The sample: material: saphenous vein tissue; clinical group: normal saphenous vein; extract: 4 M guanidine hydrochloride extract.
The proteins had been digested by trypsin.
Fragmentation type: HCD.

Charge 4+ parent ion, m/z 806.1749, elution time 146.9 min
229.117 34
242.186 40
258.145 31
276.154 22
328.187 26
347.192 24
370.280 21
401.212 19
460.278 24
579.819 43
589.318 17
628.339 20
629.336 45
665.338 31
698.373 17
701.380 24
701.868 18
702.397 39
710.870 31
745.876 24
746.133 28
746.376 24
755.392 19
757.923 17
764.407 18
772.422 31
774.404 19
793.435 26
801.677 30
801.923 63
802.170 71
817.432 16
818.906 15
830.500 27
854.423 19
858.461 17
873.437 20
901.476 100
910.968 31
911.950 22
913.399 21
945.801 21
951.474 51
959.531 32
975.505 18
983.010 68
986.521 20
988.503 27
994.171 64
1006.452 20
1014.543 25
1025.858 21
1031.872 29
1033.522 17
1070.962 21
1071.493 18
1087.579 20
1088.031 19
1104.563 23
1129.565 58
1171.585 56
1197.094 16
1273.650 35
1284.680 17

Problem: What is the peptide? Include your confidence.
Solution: KLKGTEDELDKYSEALKDAQEKLELAEK (prob. 99%)

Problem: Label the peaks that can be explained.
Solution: 276.154 [y2], 347.192 [y3], 460.278 [y4], 589.318 [y5], 702.397 [y6], 830.500 [y7], 959.531 [y8], 1087.579 [y9], 579.819 [y10++], 1273.650 [y11], 701.380 [y12++], 757.923 [y13++], 793.435 [y14++], 983.010 [y17++], 698.373 [y18+++], 1104.563 [y19++], 774.404 [y20+++], 817.432 [y21+++], 951.474 [y25+++], 994.171 [y26+++], 1031.872 [y27+++], 242.186 [b2], 370.280 [b3], 772.422 [b7], 258.145 [b7+++], 901.476 [b8], 1014.543 [b9], 1129.565 [b10], 629.336 [b11++], 710.870 [b12++], 818.906 [b14++], 854.423 [b15++], 910.968 [b16++], 1025.858 [b27+++], 628.339 [y11-H2O++], 755.392 [b7-NH3], 701.868 [b12-H2O++], 745.876 [b13-NH3++], 801.677 [precursor-H2O++++], 801.923 [precursor-NH3++++], 229.117 [LD internal], 746.376 [b13-NH3++ iso1], 802.170 [precursor-NH3++++ iso1]

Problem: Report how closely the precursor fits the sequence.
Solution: That is an error of -0.3 ppm, since the calculated m/z is 806.1751.

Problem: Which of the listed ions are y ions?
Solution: y2, y3, y4, y5, y6, y7, y8, y9, y10, y11, y12, y13, y14, y17, y18, y19, y20, y21, y25, y26 and y27.

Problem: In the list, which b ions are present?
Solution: b2, b3, b7, b8, b9, b10, b11, b12, b14, b15, b16 and b27.

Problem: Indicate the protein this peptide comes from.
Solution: Tropomyosin alpha-3 chain (TPM3, P06753), residues 50 to 77; the same sequence is also encoded elsewhere (other genes: 1).